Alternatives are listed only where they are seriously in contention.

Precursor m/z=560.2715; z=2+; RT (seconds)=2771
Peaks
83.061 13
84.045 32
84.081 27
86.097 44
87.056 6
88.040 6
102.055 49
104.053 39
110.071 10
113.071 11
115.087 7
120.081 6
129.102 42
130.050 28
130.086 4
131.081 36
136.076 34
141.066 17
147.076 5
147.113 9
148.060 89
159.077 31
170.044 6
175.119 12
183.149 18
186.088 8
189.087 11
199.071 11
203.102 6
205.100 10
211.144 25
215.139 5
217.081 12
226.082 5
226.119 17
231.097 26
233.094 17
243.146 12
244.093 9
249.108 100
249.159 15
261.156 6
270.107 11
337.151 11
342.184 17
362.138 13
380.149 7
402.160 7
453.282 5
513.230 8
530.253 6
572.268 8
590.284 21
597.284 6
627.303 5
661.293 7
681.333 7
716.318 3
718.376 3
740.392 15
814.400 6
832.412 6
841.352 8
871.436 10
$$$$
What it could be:
  ASENKPIMTE, probability 99%
Mods: none; Chemical formula: C46H78N12O18S; Bonds covered: 8 of 9; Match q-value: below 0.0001; Order not shown by the fragments: A1-S2
Annotated peaks: 84.05 -> imm E-18, 84.08 -> imm K-17, 86.10 -> imm L/I, 87.06 -> imm N, 102.06 -> imm E, 104.05 -> imm M, 130.05 -> y1-18, 131.08 -> a2, 141.07 -> b2-18, 148.06 -> y1, 159.08 -> b2, 183.15 -> int. PI-28, 189.09 -> int. SE-28, 199.07 -> int. SE-18, 205.10 -> int. MT-28, 211.14 -> int. PI, 217.08 -> int. SE, 226.08 -> int. EN-18, 231.10 -> y2-18, 233.09 -> int. MT, 243.15 -> int. NK, 244.09 -> int. EN, 249.11 -> y2, 270.11 -> b3-18, 342.18 -> int. PIM, 362.14 -> y3-18, 380.15 -> y3, 402.16 -> b4, 453.28 -> int. NKPI, 513.23 -> b5-17, 530.25 -> b5, 572.27 -> y5-18, 590.28 -> y5, 627.30 -> b6, 718.38 -> y6, 740.39 -> b7, 814.40 -> y7-18, 832.41 -> y7, 871.44 -> b8

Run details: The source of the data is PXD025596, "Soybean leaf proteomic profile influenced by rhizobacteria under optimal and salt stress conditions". Species of origin: Glycine max. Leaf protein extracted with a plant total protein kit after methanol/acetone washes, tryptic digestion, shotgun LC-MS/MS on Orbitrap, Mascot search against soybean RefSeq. Recorded for this sample: material: leaf; setting: growth chamber, vermiculite; time: 28 days after planting. The sample was digested using trypsin. Data were collected on Q Exactive HF.